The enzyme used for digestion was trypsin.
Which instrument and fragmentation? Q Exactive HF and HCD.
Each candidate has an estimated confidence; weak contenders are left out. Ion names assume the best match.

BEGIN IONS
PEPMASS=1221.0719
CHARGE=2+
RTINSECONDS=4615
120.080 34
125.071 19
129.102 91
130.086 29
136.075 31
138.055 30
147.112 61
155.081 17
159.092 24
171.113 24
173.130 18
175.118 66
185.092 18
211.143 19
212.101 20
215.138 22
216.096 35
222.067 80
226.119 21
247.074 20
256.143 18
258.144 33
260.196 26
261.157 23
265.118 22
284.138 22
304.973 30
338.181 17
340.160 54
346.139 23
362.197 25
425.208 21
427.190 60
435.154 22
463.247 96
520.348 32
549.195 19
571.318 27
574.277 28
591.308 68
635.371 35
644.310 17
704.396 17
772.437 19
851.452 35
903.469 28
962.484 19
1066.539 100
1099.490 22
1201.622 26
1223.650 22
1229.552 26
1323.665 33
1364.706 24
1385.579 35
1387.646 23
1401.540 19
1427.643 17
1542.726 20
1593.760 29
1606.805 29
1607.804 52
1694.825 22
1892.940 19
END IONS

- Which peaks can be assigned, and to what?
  [(147.112, "y1 +K"), (260.196, "y2 +L"), (520.348, "y4 +FI"), (635.371, "y5 +N[+0.9840]"), (772.437, "y6 +H"), (903.469, "y7 +M"), (1201.622, "y10 +ANL"), (1364.706, "y11 +Y"), (1694.825, "y14 +TTQ"), (1892.940, "y16 +PT"), (435.154, "b4"), (549.195, "b5 +N"), (129.102, "y1-H2O"), (130.086, "y1-NH3"), (120.080, "Imm-F"), (136.075, "Imm-Y")]

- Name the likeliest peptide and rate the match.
  STMDNPTTTQYANLMHN[+0.9840]FILK (near certain)

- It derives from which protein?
  Dynein light chain roadblock-type 1 (Dynlrb1, P62627), residues 32 to 52.

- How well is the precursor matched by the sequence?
  Error -4.5 ppm vs. calculated m/z 1221.0774.

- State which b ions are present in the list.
  b4 and b5.

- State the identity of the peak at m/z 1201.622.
  That's y10 at m/z 1201.622, in other words the last 10 residues (ANLMHNFILK), charge 1+.